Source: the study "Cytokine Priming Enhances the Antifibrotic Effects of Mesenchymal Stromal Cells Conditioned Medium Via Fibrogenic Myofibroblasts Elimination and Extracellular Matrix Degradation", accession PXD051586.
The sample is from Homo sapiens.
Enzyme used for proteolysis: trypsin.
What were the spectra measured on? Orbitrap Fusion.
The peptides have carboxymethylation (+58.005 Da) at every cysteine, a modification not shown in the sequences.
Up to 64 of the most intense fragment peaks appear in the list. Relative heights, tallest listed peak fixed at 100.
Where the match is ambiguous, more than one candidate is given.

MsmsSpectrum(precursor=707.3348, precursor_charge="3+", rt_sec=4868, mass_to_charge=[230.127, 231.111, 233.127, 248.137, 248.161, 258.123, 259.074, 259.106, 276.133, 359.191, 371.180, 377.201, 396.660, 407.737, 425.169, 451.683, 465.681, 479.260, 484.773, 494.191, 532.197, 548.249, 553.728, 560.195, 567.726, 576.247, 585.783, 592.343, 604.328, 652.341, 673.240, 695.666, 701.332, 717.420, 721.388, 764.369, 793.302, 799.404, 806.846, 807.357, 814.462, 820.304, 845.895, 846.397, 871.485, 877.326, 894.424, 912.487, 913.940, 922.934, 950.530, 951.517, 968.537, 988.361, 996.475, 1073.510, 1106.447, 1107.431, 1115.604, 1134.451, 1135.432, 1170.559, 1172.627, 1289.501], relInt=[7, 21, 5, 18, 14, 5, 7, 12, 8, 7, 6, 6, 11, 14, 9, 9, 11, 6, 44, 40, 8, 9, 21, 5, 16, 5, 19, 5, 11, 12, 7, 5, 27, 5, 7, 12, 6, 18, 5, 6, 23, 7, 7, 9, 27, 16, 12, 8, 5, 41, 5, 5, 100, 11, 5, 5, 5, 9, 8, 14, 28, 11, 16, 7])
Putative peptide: QFGPYCGHGFPGPLNIETK [almost certain]
Modifications: only the fixed ones | Backbone bonds with an ion: 14 of 18 | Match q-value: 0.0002 | Protein match: Complement C1s subcomponent (C1S, P09871) | Position in protein: 246-264 | Protein's organism: Homo sapiens | Measured neutral mass: 2118.983 Da
Identified fragments: 248.161 y2 +TK; 377.201 y3 +E; 604.328 y5 +NI; 717.420 y6 +L; 814.462 y7 +P; 407.737 y7++; 871.485 y8 +G; 968.537 y9 +P; 484.773 y9++; 1115.604 y10 +F; 1172.627 y11 +G; 764.369 y14++ +CGH; 845.895 y15++ +Y; 894.424 y16++ +P; 922.934 y17++ +G; 996.475 y18++ +F; 276.133 b2 +QF; 359.191 y3-H2O; 950.530 y9-H2O; 951.517 y9-NH3; 258.123 b2-H2O; 259.106 b2-NH3; 576.247 b5-NH3; 793.302 b7-H2O; 465.681 b8-H2O++; 988.361 b9-NH3; 494.191 b9-H2O++; 1134.451 b10-H2O; 1135.432 b10-NH3; 567.726 b10-H2O++; 1289.501 b12-NH3; 806.846 b15-H2O++; 248.137 a2; 701.332 parent-H2O+++; 479.260 int(PGPLN); 592.343 int(PGPLNI); 673.240 int(PYCGHG); 846.397 y15++ 13C